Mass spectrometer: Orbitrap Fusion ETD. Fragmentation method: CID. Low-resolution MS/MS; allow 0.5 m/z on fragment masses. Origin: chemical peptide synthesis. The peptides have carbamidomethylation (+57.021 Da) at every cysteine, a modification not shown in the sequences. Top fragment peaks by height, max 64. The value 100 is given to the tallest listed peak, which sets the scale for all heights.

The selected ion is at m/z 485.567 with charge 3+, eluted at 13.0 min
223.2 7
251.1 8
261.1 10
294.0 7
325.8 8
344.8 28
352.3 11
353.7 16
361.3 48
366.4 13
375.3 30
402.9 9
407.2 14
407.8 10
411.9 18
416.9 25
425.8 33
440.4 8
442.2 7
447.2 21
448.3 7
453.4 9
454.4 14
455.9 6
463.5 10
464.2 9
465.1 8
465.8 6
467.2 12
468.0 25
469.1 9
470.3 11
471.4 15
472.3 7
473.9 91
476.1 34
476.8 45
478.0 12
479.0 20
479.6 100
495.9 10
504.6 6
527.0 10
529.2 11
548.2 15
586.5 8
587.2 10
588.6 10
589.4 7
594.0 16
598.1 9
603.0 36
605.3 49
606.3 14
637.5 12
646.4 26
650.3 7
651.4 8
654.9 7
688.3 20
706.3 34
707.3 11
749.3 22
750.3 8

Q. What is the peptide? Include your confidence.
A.
  YSQRDVTGTGENK, 99%

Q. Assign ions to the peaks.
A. 223.2 a(2); 251.1 b(2); 261.1 y(2); 325.8 b(5)^2; 353.7 y(7)^2; 375.3 b(6)^2; 425.8 b(7)^2; 447.2 y(4); 448.3 y(4) iso1; 454.4 b(8)^2; 479.6 prec-H2O^3; 504.6 b(9)^2; 548.2 y(5); 603.0 y(11)^2; 605.3 y(6); 606.3 y(6) iso1; 650.3 b(5); 654.9 b(12)^2; 706.3 y(7); 707.3 y(7) iso1; 749.3 b(6); 750.3 b(6) iso1

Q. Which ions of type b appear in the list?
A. b2, b5, b6, b7, b8, b9 and b12.

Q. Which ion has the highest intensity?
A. It is prec-H2O^3 at m/z 479.6: the whole peptide after loss of water.

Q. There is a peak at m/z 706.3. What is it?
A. Peak at m/z 706.3, assigned y(7): the last 7 residues (TGTGENK), charge 1+.